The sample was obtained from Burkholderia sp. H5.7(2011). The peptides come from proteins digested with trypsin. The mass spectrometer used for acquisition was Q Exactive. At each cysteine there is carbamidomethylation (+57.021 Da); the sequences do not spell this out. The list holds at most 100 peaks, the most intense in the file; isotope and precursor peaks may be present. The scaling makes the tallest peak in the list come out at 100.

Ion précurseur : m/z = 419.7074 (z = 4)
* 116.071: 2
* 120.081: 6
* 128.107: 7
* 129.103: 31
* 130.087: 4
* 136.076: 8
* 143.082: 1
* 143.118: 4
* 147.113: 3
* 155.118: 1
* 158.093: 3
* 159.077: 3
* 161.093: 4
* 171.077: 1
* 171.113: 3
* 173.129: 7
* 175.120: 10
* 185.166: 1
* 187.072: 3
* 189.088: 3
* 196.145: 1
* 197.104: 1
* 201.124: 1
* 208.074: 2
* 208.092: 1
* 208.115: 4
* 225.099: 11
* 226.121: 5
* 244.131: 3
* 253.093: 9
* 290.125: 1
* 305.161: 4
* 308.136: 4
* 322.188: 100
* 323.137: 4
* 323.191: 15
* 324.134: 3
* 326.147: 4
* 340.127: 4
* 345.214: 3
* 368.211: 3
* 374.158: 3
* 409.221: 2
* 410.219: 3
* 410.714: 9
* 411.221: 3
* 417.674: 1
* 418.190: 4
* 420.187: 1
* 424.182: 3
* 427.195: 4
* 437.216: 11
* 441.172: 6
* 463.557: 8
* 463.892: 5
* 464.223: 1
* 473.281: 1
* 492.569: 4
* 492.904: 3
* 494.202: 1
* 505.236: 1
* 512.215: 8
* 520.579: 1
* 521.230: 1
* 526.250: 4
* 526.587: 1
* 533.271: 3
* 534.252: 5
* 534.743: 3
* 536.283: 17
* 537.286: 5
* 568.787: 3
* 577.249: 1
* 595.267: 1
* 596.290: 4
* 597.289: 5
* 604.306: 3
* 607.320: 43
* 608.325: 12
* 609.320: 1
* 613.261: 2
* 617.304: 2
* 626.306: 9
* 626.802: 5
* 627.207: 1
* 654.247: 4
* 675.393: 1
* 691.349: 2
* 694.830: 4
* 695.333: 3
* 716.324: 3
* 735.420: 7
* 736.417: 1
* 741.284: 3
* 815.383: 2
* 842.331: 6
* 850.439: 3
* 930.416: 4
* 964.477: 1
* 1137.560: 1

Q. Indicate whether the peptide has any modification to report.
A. Modifications to report: none.

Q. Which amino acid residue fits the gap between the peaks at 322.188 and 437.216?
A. It works out to 115.028, which fits aspartate (D) (residue mass 115.027).

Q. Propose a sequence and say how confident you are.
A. VTSHDATNDKAVDFR
Confidence: 99%
Not ruled out: none

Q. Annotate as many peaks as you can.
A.
120.08 imm(F)
143.12 int(AV-CO)
158.09 y1-NH3
159.08 int(DA-CO)
161.09 int(TS-CO)
171.08 int(TS-H2O)
171.11 int(AV)
173.13 a2
175.12 y1
187.07 int(DA)
189.09 int(TS)
197.10 int(SH-CO)
201.12 b2
225.10 int(SH)
244.13 int(DK)
253.09 int(HD)
305.16 y2-NH3
308.14 int(TSH-H2O)
322.19 y2
323.19 y2 M+1
324.13 int(HDA)
326.15 int(TSH)
340.13 int(SHD)
368.21 y6^2
437.22 y3
441.17 int(TSHD)
463.56 y12^3
463.89 y12^3 M+1
464.22 y12^3 M+2
492.57 y13^3
492.90 y13^3 M+1
526.25 y14^3
526.59 y14^3 M+1
533.27 y9^2
536.28 y4
537.29 y4 M+1
568.79 y10^2
607.32 y5
608.33 y5 M+1
617.30 y11-H2O^2
626.31 y11^2
626.80 y11^2 M+1
694.83 y12^2
695.33 y12^2 M+1
735.42 y6
850.44 y7
964.48 y8

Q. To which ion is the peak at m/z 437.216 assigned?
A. The ion y3 gives the peak at m/z 437.216; it corresponds to the last 3 residues (DFR), charge 1+.

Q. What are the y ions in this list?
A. y1, y2, y3, y4, y5, y6, y7, y8, y9, y10, y11, y12, y13 and y14.

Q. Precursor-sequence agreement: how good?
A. m/z calculated: 419.7063. Resulting error: +2.6 ppm.

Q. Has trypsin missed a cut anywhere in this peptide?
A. 1 missed: after K10.